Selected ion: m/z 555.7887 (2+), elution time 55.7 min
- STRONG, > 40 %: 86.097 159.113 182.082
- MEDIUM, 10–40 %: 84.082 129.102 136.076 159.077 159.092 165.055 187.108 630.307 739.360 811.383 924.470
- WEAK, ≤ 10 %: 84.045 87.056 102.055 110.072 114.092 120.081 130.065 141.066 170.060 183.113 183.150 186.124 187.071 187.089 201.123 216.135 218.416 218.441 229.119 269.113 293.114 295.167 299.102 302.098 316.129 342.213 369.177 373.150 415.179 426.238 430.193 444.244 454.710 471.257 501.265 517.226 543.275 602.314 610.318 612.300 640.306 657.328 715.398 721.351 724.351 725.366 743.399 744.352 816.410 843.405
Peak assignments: y1 (182.08); y2 (295.17); y6 (724.35); y7 (811.38); y8 (924.47); b2 (187.11); b8 (816.41); a2 (159.11); int. GE-CO (159.08); int. IS-H2O (183.11); int. GE (187.07); int. IS (201.12); int. SK (216.14); int. DGE (302.10); int. KDGE (430.19); int. ISKD (444.24); immonium E-H2O (84.05); immonium K-NH3 (84.08); immonium L/I (86.10); immonium E (102.06); immonium Y (136.08)
Putative peptide: SVISKDGELY
Conf.: near certain, 99%
Modified residues: none | Molecular formula: C49H79N11O18 | Mass error: +2.2 ppm | Bonds covered: 5 of 9 | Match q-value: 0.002 | From protein: E3 ubiquitin-protein ligase MYCBP2 (MYCBP2, O75592) | Position in protein: 651-660 | Taxon: Homo sapiens | Measured neutral mass: 1109.563 Da

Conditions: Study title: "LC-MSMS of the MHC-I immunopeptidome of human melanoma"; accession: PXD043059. The analysed material came from Homo sapiens. Conditions of this sample: extract: MHC class I immunoprecipitated peptides. The analysis was done without digesting the sample with a protease. The measurements were made on orbitrap.